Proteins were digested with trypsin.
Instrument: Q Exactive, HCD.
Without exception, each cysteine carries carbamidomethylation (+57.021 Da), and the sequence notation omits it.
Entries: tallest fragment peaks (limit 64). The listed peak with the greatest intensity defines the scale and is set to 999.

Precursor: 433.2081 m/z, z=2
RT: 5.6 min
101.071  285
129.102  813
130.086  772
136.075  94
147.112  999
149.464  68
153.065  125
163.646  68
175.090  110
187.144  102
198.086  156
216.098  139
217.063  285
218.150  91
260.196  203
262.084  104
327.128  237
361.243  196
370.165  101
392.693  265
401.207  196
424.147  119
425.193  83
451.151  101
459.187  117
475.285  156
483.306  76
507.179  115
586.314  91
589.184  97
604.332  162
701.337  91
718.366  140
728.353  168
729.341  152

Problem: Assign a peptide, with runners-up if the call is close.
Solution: M(ox)NENTIK
ID confidence: confident, 99%

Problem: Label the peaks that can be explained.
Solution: 147.112 y1 +K; 260.196 y2 +I; 361.243 y3 +T; 475.285 y4 +N; 604.332 y5 +E; 718.366 y6 +N; 262.084 b2 +M(ox)N; 129.102 y1-H2O; 130.086 y1-NH3; 586.314 y5-H2O; 701.337 y6-NH3; 198.086 b2-CH4SO; 327.128 b3-CH4SO; 589.184 b5-NH3; 401.207 precursor-CH4SO++; 216.098 NT internal

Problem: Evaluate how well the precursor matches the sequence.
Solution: The computed m/z is 433.2078; the error is therefore +0.6 ppm.

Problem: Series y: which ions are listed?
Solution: y1, y2, y3, y4, y5 and y6.

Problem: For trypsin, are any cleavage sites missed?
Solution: It has none.

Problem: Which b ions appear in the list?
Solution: b2.